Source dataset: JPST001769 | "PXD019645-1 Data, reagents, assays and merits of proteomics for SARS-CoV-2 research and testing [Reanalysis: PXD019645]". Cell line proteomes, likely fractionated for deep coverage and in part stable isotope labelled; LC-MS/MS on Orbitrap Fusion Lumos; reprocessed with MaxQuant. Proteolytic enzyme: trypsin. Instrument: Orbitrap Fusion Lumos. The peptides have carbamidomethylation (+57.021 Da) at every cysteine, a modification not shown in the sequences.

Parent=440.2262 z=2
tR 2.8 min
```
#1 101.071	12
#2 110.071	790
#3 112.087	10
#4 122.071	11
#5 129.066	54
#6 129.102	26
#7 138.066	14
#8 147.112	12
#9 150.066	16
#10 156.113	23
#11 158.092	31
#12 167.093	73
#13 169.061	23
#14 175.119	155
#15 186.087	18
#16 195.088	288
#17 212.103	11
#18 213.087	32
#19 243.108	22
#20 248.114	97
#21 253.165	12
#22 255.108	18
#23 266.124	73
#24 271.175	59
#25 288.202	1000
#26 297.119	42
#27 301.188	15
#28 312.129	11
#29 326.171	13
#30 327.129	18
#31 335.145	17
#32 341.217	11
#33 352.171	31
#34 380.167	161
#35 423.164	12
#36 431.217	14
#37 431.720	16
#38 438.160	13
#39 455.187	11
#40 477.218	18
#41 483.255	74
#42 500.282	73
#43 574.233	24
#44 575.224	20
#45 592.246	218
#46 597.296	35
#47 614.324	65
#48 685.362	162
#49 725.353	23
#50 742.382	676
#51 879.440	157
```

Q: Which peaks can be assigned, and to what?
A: 101.071 (GA-28 internal), 110.071 (immonium H), 112.087 (immonium R-17), 129.066 (GA internal), 158.092 (y1-17), 167.093 (a2), 175.119 (y1), 186.087 (AN internal), 195.088 (b2), 212.103 (NP internal), 213.087 (PD internal), 243.108 (GAN internal), 248.114 (b3-18), 266.124 (b3), 271.175 (y2-17), 288.202 (y2), 326.171 (PDL internal), 327.129 (NPD internal), 352.171 (a4), 380.167 (b4), 431.217 (precursor-18(2+)), 431.720 (precursor-18(2+) 13C), 477.218 (b5), 483.255 (y4-17), 500.282 (y4), 574.233 (b6-18), 575.224 (b6-17), 592.246 (b6), 597.296 (y5-17), 614.324 (y5), 685.362 (y6), 725.353 (y7-17), 742.382 (y7), 879.440 (precursor)

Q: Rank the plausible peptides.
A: HGANPDLR - near certain, 99%